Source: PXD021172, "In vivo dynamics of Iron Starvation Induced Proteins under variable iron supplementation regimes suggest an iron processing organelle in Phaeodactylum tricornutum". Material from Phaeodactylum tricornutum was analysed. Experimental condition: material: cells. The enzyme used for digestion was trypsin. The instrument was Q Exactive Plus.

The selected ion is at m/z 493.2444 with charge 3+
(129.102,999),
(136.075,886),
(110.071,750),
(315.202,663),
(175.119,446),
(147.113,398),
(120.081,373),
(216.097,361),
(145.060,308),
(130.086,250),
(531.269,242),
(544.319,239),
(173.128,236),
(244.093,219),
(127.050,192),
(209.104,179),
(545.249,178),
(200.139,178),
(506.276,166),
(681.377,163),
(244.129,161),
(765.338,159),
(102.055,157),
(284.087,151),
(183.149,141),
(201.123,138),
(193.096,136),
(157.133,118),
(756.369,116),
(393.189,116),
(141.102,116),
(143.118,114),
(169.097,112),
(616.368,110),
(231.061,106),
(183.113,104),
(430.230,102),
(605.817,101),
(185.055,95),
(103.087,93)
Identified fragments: 147.113 y1 +K, 315.202 y3 +PA, 430.230 y4 +D, 545.249 y5 +D, 765.338 y7 +GY, 244.093 b2 +[+57.0215]-DA, 129.102 y1-H2O, 130.086 y1-NH3, 200.139 y2-H2O, 201.123 y2-NH3, 145.060 a1, 216.097 a2, 136.075 Y immonium
What it could be:
* [+57.0215]-DAIKDIGYDDPAK (uncertain)
* D[+57.0215]AIKDIGYDDPAK (outside chance)
The peaks do not settle the modification site.
Neutral mass: 1476.711 Da